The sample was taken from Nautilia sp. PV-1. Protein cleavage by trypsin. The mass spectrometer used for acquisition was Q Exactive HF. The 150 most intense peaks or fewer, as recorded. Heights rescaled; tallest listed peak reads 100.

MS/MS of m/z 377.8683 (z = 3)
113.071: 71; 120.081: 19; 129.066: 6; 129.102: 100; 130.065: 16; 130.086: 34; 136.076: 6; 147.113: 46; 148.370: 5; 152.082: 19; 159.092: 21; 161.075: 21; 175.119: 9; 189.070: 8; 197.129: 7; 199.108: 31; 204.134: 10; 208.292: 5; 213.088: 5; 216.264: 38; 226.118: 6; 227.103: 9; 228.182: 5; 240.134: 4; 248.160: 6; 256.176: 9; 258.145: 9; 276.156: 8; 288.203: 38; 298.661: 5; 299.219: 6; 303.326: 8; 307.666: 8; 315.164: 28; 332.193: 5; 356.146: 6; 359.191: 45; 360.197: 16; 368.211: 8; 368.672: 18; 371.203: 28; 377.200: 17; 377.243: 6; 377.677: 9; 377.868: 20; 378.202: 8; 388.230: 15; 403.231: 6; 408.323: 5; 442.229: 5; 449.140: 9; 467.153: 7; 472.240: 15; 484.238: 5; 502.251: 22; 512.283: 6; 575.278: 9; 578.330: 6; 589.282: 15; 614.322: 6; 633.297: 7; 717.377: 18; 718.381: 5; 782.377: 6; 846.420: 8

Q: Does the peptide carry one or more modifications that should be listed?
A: No, none to report.

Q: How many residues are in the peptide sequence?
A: A total of 9 residues.

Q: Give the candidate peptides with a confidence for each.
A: RVDKDWQGK
Est. probability: 99%

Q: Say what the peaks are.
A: 147.113: y1, 204.134: y2, 332.193: y3, 633.297: y5, 256.176: b2, 371.203: b3, 614.322: b5, 307.666: b5^2, 129.102: y1-H2O, 130.086: y1-NH3, 315.164: y3-NH3, 298.661: b5-H2O^2, 484.238: b8-H2O^2, 228.182: a2, 377.868: p^3, 159.092: Imm-W, 378.202: p^3 iso1

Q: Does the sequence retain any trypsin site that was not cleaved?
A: 2 missed: after R1 and K4.

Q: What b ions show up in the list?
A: b2, b3 and b5.